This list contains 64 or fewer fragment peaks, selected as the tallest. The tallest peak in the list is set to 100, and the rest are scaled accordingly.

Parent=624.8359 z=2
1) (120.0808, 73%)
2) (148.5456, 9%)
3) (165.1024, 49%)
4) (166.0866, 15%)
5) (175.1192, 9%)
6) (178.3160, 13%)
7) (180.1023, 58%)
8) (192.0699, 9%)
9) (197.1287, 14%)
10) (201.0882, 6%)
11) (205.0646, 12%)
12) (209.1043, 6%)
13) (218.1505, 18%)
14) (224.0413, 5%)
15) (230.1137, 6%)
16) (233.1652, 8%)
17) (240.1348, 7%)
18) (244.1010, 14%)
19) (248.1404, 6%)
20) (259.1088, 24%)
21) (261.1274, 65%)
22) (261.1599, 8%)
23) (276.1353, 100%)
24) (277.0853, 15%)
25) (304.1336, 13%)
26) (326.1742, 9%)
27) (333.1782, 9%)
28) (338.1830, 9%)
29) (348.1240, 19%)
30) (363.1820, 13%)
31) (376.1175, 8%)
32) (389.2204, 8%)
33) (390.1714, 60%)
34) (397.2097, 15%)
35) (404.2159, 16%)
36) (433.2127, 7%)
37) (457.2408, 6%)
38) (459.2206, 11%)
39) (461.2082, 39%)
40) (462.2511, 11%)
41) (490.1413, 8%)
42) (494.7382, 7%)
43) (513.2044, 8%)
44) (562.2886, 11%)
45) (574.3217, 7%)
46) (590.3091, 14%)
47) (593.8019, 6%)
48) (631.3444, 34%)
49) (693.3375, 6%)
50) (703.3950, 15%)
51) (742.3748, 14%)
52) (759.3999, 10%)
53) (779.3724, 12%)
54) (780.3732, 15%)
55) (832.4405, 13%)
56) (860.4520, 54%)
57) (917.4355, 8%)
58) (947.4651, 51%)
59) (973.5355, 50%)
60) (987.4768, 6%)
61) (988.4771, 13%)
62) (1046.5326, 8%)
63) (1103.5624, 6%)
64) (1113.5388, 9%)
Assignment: FQITQGGIADAK (99%)
Mods: none
Chemical formula: C55H89N15O18
Mass error: +5.0 ppm
Explained intensity: 36%
Bond coverage: 8 of 11
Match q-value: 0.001
Measured neutral mass: 1247.657 Da
Peak identities:
Imm-F 120.0808
y2 218.1505
a2 248.1404
b2-NH3 259.1088
b2 276.1353
y3 333.1782
b3 389.2204
y4 404.2159
y6 574.3217
y7 631.3444
y8-NH3 742.3748
y8 759.3999
y9 860.4520
y10 973.5355

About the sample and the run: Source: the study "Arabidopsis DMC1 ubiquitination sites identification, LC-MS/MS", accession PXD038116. In vitro ubiquitinated recombinant DMC1 reduced with DTT, alkylated with acrylamide, FASP trypsin digestion; nanoLC (EASY-nLC 1200, C18) on Orbitrap Fusion Lumos, data-dependent HCD MS/MS. Sample conditions: organism: Arabidopsis thaliana; material: recombinant DMC1 protein purified from Escherichia coli; treatment: in vitro ubiquitination assay. Digested with trypsin. Tandem mass spectra were obtained on Orbitrap Fusion Lumos.